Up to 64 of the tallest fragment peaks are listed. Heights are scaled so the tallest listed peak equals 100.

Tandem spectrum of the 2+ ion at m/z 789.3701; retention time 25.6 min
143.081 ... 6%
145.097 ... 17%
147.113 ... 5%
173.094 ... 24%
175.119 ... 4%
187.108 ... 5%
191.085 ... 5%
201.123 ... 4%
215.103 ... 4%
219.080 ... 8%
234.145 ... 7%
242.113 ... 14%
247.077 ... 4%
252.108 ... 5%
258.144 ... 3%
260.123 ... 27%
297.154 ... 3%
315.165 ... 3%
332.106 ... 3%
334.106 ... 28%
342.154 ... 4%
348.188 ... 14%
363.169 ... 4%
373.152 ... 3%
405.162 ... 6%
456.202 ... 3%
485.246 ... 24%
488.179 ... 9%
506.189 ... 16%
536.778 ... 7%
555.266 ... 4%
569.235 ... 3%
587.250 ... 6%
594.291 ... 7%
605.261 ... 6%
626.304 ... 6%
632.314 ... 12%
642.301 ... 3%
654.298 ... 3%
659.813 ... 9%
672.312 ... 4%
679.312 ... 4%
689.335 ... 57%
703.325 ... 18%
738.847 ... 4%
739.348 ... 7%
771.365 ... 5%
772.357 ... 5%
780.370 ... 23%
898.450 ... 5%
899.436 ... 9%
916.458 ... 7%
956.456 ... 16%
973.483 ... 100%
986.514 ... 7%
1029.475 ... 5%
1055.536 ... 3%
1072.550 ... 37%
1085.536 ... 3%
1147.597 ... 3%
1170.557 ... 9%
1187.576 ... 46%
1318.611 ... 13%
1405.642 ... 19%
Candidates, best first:
* TASMDVGQVGFHNSK	0.99
Elemental formula: C66H104N20O23S
Explained intensity: 86%
Bonds covered: 13 of 14
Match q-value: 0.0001
Interpreted peaks:
- 145.097: a(2)
- 147.113: y(1)
- 173.094: b(2)
- 187.108: internal DV-CO
- 191.085: internal SM-CO
- 215.103: internal DV
- 219.080: internal SM
- 234.145: y(2)
- 242.113: b(3)-H2O
- 252.108: internal HN
- 260.123: b(3)
- 334.106: internal SMD
- 342.154: internal GFH
- 348.188: y(3)
- 373.152: b(4)-H2O
- 485.246: y(4)
- 488.179: b(5)-H2O
- 506.189: b(5)
- 536.778: y(10)^2
- 587.250: b(6)-H2O
- 594.291: y(11)^2
- 605.261: b(6)
- 632.314: y(5)
- 659.813: y(12)^2
- 672.312: y(6)-NH3
- 689.335: y(6)
- 703.325: y(13)^2
- 738.847: y(14)^2
- 780.370: parent-H2O^2
- 898.450: y(8)-H2O
- 899.436: y(8)-NH3
- 916.458: y(8)
- 956.456: y(9)-NH3
- 973.483: y(9)
- 1072.550: y(10)
- 1170.557: y(11)-NH3
- 1187.576: y(11)
- 1318.611: y(12)
- 1405.642: y(13)

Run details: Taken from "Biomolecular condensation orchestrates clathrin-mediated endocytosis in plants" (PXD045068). organism=Arabidopsis thaliana. Experimental condition: strain: PSB-D; material: cell suspension culture. Peptides were produced with trypsin as the protease. The measurements were made on Q Exactive.